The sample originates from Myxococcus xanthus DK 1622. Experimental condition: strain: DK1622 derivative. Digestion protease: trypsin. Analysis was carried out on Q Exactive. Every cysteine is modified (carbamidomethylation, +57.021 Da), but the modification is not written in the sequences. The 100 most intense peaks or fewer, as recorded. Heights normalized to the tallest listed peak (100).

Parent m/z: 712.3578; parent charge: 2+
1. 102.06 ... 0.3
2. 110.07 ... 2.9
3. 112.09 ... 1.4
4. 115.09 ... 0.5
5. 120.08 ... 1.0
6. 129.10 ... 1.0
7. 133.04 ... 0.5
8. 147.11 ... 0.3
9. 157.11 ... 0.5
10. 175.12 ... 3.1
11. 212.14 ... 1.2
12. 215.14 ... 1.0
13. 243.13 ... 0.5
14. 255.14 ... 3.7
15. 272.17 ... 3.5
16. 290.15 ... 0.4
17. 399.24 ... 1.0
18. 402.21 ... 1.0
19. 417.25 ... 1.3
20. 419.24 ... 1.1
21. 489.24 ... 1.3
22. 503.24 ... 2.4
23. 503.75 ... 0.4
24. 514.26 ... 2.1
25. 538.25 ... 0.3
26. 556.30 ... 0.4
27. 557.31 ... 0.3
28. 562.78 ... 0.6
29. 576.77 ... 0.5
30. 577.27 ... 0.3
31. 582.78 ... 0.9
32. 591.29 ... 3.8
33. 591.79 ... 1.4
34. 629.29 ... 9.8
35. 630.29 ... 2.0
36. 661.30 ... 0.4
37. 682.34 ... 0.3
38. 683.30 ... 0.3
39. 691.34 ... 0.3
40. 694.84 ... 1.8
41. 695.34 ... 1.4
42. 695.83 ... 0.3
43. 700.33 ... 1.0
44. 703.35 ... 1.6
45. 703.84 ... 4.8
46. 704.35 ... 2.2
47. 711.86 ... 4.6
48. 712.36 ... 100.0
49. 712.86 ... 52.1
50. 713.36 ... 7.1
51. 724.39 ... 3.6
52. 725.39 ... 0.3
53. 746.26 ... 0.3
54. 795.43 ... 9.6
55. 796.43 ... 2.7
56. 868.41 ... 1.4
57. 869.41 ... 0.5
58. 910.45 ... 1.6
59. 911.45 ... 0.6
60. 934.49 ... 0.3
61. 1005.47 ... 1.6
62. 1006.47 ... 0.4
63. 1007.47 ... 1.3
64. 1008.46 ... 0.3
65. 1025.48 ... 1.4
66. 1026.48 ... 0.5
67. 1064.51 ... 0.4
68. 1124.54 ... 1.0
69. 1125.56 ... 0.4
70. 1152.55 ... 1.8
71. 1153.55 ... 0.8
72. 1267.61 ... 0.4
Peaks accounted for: y1 175.12 | y2 272.17 | y3 419.24 | y4 556.30 | y6 724.39 | y7 795.43 | y8 910.45 | y9 1025.48 | y10 2+ 591.29 | b2 243.13 | b3 399.24 | b4 514.26 | b5 629.29 | b6 700.33 | b8 868.41 | b9 1005.47 | b9 2+ 503.24 | b10 1152.55 | b10 2+ 576.77 | y1-H2O 157.11 | y2-NH3 255.14 | y3-NH3 402.21 | y9-H2O 1007.47 | y10-NH3 2+ 582.78 | b6-NH3 683.30 | a2 215.14 | a10 1124.54 | precursor-H2O 2+ 703.35 | precursor-NH3 2+ 703.84 | precursor 2+ 712.36 | Imm-E 102.06 | Imm-H 110.07 | Imm-R-NH3 112.09 | Imm-F 120.08 | b10 2+ isotope 577.27 | y10 2+ isotope 591.79 | b5 isotope 630.29 | precursor-NH3 2+ isotope 704.35 | precursor 2+ isotope 712.86 | precursor 2+ 2nd isotope 713.36 | y7 isotope 796.43 | b8 isotope 869.41 | y8 isotope 911.45 | b9 isotope 1006.47 | y9 isotope 1026.48 | b10 isotope 1153.55
Plausible peptides:
#1 LERDDAPAHFPR, 99%
Modifications: none
Theoretical neutral mass: 1422.7004 Da
Error: +0.4 ppm
Intensity explained: 92%
Bond coverage: 9 of 11
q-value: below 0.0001
Neutral mass: 1422.701 Da